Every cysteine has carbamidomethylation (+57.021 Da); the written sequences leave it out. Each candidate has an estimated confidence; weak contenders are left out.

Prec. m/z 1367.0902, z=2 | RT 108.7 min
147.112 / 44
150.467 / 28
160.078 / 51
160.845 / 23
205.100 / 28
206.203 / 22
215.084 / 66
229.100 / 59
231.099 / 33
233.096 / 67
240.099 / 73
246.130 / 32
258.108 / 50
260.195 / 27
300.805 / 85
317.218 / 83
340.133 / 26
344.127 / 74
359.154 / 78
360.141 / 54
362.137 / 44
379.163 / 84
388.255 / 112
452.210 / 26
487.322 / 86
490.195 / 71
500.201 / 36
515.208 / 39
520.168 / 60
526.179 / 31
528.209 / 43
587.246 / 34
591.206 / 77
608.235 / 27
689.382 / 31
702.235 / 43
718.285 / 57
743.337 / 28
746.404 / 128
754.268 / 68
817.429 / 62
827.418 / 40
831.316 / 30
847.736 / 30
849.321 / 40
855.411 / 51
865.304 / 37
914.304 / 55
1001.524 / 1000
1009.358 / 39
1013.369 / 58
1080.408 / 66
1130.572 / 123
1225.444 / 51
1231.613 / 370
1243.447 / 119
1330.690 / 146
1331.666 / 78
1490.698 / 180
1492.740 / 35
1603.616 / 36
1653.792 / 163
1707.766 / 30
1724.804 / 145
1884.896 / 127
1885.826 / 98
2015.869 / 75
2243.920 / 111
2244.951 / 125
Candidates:
  MTEQPMMCAYCVTEPSAGSDVAGIK (confident)
Modified residues: only the fixed ones | Elemental formula: C112H181N29O40S5 | Precursor error: +1.3 ppm | Explained intensity: 75% | Bond coverage: 21 of 24 | Protein match: Medium-chain specific acyl-CoA dehydrogenase, mitochondrial (Acadm, P08503) | Location: 149-173 | Measured neutral mass: 2732.166 Da | Residues whose order the peaks leave open: M1-T2, P15-S16, S19-D20
Fragment ions: 1001.52: y11; 1231.61: y13; 1490.70: y15; 1653.79: y16; 1330.69: y14; 1724.80: y17; 746.40: y8; 1130.57: y12; 1243.45: b10; 388.26: y4; 487.32: y5; 317.22: y3; 359.15: internal TEQ; 591.21: internal PMMCA; 2015.87: y19; 344.13: b3-H2O; 240.10: internal EQ-H2O; 490.20: b4; 754.27: internal PMMCAY; 233.10: b2; 215.08: b2-H2O; 1080.41: b9; 817.43: y9; 520.17: internal PMMC; 229.10: internal PM; 718.29: b6; 360.14: internal PMM; 1225.44: b10-H2O; 258.11: internal EQ; 147.11: y1; 362.14: b3; 849.32: b7; 515.21: internal PSAGSD; 1009.36: b8; 1603.62: b13; 587.25: b5; 231.10: internal TE; 689.38: y7; 526.18: internal MCAY; 831.32: b7-H2O; 1707.77: y17-NH3; 205.10: a2; 260.20: y2

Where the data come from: Biological source: Rattus norvegicus. Recorded for this sample: strain: Sprague-Dawley; material: liver; treatment: none (standard diet alone); dose: 0 mg/kg body weight; medium: standard diet; time: 12 weeks. Digestion was done with trypsin. Fragmentation by HCD; spectra measured on Q Exactive.